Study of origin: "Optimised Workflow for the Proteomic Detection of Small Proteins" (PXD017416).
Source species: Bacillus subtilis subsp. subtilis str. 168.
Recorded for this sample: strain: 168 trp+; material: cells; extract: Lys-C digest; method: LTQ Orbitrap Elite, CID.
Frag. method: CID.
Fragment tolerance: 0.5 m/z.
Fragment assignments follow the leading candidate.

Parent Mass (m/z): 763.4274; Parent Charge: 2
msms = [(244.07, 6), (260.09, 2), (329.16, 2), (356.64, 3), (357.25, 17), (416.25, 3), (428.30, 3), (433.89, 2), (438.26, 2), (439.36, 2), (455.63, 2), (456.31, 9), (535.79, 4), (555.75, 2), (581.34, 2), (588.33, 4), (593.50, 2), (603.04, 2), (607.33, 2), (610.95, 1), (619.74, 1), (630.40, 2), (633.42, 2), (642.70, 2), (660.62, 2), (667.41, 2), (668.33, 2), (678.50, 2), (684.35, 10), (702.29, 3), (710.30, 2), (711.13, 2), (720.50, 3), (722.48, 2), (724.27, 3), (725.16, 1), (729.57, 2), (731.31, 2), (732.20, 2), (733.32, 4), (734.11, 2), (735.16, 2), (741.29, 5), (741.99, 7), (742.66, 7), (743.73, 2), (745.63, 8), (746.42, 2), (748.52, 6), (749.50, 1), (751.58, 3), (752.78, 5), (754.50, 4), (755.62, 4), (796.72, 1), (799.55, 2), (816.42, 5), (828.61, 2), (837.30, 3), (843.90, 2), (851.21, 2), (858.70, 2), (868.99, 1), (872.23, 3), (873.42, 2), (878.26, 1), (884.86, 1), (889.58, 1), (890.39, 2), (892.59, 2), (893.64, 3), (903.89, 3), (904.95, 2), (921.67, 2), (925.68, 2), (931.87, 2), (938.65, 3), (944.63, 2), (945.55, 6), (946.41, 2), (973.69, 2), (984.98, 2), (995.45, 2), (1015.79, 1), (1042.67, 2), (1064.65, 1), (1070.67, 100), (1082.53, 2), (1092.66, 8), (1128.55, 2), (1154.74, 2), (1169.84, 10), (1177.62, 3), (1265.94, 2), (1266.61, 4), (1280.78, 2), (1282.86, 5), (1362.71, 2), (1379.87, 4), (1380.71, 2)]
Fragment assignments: 416.25 (y4); 630.40 (y6 +TI); 729.57 (y7 +V); 973.69 (y9 +DE); 1070.67 (y10 +P); 1169.84 (y11 +V); 1282.86 (y12 +L); 244.07 (b2 +[Carbamidomethyl]-GE); 357.25 (b3 +L); 456.31 (b4 +V); 1379.87 (b13); 1092.66 (b10-H2O); 329.16 (a3); 428.30 (a4); 754.50 (prec-H2O^2); 1380.71 (b13 isotope)
Leading candidate: [Carbamidomethyl]-GELVPDEVTIGIVK
Chance of being right: 0.70
Observed mass: 1524.840 Da